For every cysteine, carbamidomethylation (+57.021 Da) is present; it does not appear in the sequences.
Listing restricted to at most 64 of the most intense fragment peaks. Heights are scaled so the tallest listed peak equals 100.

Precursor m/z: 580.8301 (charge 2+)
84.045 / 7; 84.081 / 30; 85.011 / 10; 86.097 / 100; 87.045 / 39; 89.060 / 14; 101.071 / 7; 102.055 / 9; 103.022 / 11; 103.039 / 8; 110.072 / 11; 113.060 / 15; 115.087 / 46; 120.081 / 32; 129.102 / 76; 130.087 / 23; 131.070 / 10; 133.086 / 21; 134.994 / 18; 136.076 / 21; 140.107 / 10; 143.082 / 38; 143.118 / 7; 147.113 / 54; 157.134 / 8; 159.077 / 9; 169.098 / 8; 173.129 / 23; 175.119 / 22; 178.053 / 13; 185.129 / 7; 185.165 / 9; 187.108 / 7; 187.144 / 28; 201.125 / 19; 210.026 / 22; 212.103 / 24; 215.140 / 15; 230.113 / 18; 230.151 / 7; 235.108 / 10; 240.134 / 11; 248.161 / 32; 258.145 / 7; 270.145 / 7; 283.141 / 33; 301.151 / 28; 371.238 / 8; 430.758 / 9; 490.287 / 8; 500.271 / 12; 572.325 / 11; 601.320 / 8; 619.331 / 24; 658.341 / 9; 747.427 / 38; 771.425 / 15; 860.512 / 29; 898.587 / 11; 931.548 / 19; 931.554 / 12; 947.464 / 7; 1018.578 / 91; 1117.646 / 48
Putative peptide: [Carbamyl]-VSALKEEITK
Probability: 0.90
Alternative assignments: none found
Modifications: carbamylation on the N-terminus | Formula: C50H89N13O18 | Calculated monoisotopic mass: 1159.6449 Da | Share of listed intensity explained: 63% | Bond coverage: 8 of 9 | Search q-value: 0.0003 | Order not shown by the fragments: E7-I8
Annotated peaks:
86.10	immonium L/I
1018.58	y9
129.10	y1-H2O
147.11	y1
115.09	a1
747.43	y6
143.08	b1
283.14	b3-H2O
248.16	y2
84.08	immonium K-NH3
860.51	y7
187.14	IT-CO internal
301.15	b3
619.33	y5
212.10	b2-H2O
130.09	y1-NH3
931.55	y8
230.11	b2
215.14	IT internal
500.27	LKEE internal
240.13	KE-H2O internal
102.06	immonium E
430.76	y7^2
159.08	SA internal
601.32	y5-H2O
490.29	y4
157.13	AL-CO internal
230.15	y2-H2O
84.05	immonium E-H2O
258.15	KE internal
185.13	AL internal

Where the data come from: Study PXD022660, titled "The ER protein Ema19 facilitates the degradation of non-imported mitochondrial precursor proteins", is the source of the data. The study covers Chlamydomonas reinhardtii and Saccharomyces cerevisiae. Conditions of this sample: material: cell lysate; medium: full medium with 2% glucose; extract: GFP-Trap co-immunoprecipitation, on-bead tryptic digest. The proteins were cleaved with trypsin. Acquisition was done on Q Exactive HF. Fragment peaks have been charge-reduced to 1+ wherever their charge could be determined.